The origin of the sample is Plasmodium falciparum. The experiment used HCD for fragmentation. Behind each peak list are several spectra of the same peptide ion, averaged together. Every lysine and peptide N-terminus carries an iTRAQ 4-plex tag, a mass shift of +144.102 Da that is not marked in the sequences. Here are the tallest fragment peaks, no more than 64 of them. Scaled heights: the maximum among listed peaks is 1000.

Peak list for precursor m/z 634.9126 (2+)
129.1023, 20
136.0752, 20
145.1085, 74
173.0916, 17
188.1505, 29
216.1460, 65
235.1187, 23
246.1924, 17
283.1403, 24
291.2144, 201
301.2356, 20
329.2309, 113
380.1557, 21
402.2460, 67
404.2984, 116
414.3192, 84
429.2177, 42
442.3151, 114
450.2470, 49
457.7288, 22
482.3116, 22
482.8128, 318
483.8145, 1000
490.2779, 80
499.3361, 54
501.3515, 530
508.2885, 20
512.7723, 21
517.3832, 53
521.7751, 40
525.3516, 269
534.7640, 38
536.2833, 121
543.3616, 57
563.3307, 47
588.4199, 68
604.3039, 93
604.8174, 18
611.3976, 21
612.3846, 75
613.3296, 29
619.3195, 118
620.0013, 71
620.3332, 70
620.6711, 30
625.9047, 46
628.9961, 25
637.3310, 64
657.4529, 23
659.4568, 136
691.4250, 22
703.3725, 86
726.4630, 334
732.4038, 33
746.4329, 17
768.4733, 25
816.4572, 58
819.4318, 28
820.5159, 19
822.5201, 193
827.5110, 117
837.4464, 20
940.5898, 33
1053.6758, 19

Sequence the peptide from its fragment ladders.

The precursor at m/z 634.9126 with charge 2+ has a neutral mass of 1267.811 Da.

y fragments, read from the C-terminus, starting with one water and one proton (19.018):
y1 291.2144: +272.1966 = K(+144.10)
y2 404.2984: +113.0840 = L/I
y3 501.3515: +97.0531 = P
y5 726.4630: +225.1115 = a gap (could be P + Q, in either order)
y6 827.5110: +101.0480 = T
y7 940.5898: +113.0788 = L/I
y8 1053.6758: +113.0860 = L/I
Taking the last y ion from MH+ leaves 215.14 = A with the terminal +144.10

With a proton (1.007) as the starting point, the b ladder from the N-terminus reads:
b1 216.1460: +215.1387 = A with the terminal +144.10
b2 329.2309: +113.0849 = L/I
b3 442.3151: +113.0842 = L/I
b4 543.3616: +101.0465 = T
b6 768.4733: +225.1117 = a gap (could be P + Q, in either order)
Step from the final b ion to the whole peptide (MH+ - H2O): 482.33 = a gap, left open

Partial sequence: ALLT[225.1117]PLK. L stands for leucine or isoleucine, which have the same mass.

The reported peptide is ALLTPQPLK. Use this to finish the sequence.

225.1117 Da is PQ, whose residues add up to 225.111.
Total: 1267.811 Da calculated, 1267.811 Da from the precursor.

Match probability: 99%
Identified fragments: 145.1085 = tag ion, 188.1505 = a1, 216.1460 = b1, 291.2144 = y1, 301.2356 = a2, 329.2309 = b2, 404.2984 = y2, 414.3192 = a3, 442.3151 = b3, 501.3515 = y3, 525.3516 = b4-H2O, 543.3616 = b4, 611.3976 = y4-H2O, 612.3846 = y4-NH3, 625.9047 = precursor-H2O(2+), 726.4630 = y5, 768.4733 = b6, 827.5110 = y6, 940.5898 = y7, 1053.6758 = y8